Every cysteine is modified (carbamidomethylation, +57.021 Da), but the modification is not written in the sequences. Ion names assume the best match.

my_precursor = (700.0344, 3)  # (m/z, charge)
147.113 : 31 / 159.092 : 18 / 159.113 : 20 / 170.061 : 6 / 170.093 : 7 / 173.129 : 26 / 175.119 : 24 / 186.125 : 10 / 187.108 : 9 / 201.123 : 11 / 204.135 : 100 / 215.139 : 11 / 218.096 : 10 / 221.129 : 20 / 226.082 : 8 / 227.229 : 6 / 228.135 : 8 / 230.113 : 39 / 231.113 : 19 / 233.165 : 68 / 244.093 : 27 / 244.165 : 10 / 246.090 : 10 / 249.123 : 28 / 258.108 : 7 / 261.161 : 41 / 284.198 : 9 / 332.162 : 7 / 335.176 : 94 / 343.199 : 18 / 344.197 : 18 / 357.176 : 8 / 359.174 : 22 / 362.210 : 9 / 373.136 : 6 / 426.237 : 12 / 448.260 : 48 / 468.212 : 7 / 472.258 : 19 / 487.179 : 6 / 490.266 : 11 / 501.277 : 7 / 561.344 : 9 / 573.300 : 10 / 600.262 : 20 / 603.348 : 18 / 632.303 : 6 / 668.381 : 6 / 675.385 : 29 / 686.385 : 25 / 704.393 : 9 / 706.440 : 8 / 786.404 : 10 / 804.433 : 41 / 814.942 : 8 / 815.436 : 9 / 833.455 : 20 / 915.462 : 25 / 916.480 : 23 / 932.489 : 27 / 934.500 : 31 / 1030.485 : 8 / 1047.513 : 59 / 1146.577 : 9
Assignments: 147.113: y1, 204.135: y2, 335.176: y3, 448.260: y4, 561.344: y5, 675.385: y6, 804.433: y7, 932.489: y8, 1047.513: y9, 1146.577: y10, 261.161: b2, 362.210: b3, 490.266: b4, 603.348: b5, 704.393: b6, 186.125: y2-H2O, 187.108: y2-NH3, 915.462: y8-NH3, 1030.485: y9-NH3, 344.197: b3-H2O, 472.258: b4-H2O, 686.385: b6-H2O, 833.455: b7-H2O, 934.500: b8-H2O, 233.165: a2, 173.129: TV-CO internal, 201.123: TV internal, 215.139: LT internal, 221.129: FT-CO internal, 228.135: NL internal, 230.113: TQ internal, 231.113: FT-H2O internal, 244.093: DQ internal, 249.123: FT internal, 258.108: QE internal, 343.199: TQL internal, 357.176: ENL internal, 373.136: DQE internal, 487.179: DQEN internal
Peptide candidates:
- LFTQLTFTVDQENLLMGK [very high]
Modified residues: none
Chemical formula: C95H152N22O29S
Monoisotopic mass: 2097.0816 Da
Precursor error: -0.1 ppm
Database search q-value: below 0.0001
From protein: Substrate-binding region of ABC-type glycine betaine transport system (Pden_2285, A1B4D2)
Residues: 247-264
Organism: Paracoccus denitrificans
Order not fixed by the main ion series: L1-F2, F7-T8

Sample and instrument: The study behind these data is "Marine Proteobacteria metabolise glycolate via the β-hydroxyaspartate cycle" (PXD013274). Material from Paracoccus denitrificans PD1222 was analysed. Experimental condition: strain: PD1222; material: cells; time: mid-exponential phase; extract: SDS lysate, tryptic peptides (SP3). The sample was digested using trypsin. The mass spectrometer used for acquisition was Q Exactive.